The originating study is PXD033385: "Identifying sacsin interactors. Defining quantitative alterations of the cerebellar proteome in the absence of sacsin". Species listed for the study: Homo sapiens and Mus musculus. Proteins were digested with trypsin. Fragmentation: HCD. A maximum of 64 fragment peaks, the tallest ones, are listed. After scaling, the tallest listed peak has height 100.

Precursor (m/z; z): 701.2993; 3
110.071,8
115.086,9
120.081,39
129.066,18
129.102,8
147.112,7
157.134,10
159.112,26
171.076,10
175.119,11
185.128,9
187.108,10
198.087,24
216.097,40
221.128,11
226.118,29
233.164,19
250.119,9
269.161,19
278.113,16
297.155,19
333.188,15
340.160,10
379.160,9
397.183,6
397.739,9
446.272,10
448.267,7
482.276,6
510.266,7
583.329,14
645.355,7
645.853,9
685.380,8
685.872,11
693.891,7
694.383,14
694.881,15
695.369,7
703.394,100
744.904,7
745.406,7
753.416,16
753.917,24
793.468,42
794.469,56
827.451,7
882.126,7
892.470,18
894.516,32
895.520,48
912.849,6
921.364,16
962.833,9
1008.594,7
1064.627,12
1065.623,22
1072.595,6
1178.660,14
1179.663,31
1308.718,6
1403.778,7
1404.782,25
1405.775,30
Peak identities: y1 147.112; y15 2+ 921.364; y1-H2O 129.102; y15-NH3 2+ 912.849; a2 233.164; immonium H 110.071; immonium F 120.081
Call: FLNNSTEHQCMQEFMDK
Estimated confidence: 45%
Next best: something unlisted [55%]